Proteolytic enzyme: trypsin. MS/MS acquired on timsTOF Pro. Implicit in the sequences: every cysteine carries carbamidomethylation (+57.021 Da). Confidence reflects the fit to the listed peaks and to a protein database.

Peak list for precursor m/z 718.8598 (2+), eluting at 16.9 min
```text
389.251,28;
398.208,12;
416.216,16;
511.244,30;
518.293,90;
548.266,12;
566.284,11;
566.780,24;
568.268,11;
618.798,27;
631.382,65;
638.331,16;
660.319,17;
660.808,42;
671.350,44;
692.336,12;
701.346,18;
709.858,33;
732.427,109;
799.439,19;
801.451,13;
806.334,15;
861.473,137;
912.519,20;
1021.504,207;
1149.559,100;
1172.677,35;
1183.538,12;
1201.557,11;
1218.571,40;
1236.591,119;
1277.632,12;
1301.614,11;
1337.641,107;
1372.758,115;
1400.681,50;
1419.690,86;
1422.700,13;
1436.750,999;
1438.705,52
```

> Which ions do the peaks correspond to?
{"389.251": "y3", "398.208": "b4-H2O", "416.216": "b4", "518.293": "y4", "566.284": "y9-H2O++", "618.798": "y10++", "631.382": "y5", "660.319": "y11-H2O++", "660.808": "y11-NH3++", "709.858": "precursor-H2O++", "732.427": "y6", "806.334": "b7", "861.473": "y7", "1021.504": "y8", "1149.559": "y9", "1218.571": "y10-H2O", "1236.591": "y10", "1337.641": "y11"}

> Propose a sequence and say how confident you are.
VTSQCETIELTR 99%

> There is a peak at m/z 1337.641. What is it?
What appears at m/z 1337.641 is y11, namely the last 11 residues (TSQCETIELTR), charge 1+.

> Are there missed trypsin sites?
None.